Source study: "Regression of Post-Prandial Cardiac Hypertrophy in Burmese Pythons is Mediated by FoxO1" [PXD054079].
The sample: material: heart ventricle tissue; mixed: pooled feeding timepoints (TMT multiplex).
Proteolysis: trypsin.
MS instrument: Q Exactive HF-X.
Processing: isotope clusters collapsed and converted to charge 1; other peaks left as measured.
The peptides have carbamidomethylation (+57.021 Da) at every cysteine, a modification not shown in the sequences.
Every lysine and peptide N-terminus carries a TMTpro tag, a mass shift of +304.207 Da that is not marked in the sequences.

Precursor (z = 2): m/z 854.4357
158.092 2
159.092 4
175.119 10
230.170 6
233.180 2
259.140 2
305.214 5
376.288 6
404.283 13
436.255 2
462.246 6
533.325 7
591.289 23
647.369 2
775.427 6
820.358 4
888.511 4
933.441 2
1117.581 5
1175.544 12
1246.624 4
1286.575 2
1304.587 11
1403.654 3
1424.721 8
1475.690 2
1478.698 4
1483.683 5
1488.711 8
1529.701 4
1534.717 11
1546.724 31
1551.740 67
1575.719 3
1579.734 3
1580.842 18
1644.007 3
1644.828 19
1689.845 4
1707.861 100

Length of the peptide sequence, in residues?
Residue count: 13.

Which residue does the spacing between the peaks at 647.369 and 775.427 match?
A gap of 128.058 fits glutamine (Q), residue mass 128.059.

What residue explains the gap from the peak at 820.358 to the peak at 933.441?
It works out to 113.083, which fits leucine or isoleucine (L/I) (residue mass 113.084).

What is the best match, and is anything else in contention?
VEGGQLGGDEWTR
Estimated probability: 99%
Other candidates: nothing close

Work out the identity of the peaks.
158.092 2 y1-NH3
159.092 4 immonium W
175.119 10 y1
230.170 6 n/a
233.180 2 n/a
259.140 2 y2-NH3
305.214 5 whole tag
376.288 6 a1
404.283 13 b1
436.255 2 n/a
462.246 6 y3
533.325 7 b2
591.289 23 y4
647.369 2 b4
775.427 6 b5
820.358 4 y7
888.511 4 b6
933.441 2 y8
1117.581 5 b9
1175.544 12 y11
1246.624 4 b10
1286.575 2 y12-H2O
1304.587 11 y12
1403.654 3 n/a
1424.721 8 n/a
1475.690 2 n/a
1478.698 4 n/a
1483.683 5 n/a
1488.711 8 n/a
1529.701 4 n/a
1534.717 11 n/a
1546.724 31 n/a
1551.740 67 n/a
1575.719 3 n/a
1579.734 3 n/a
1580.842 18 n/a
1644.007 3 n/a
1644.828 19 n/a
1689.845 4 n/a
1707.861 100 prec

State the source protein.
SHC-transforming protein 1 (SHC1, A0A9F2RD15), residues 133 to 145.

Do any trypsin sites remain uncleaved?
Zero missed sites.

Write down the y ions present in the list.
y1, y3, y4, y7, y8, y11 and y12.

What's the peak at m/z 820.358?
For m/z 820.358, the assignment is y7: the last 7 residues (GGDEWTR), charge 1+.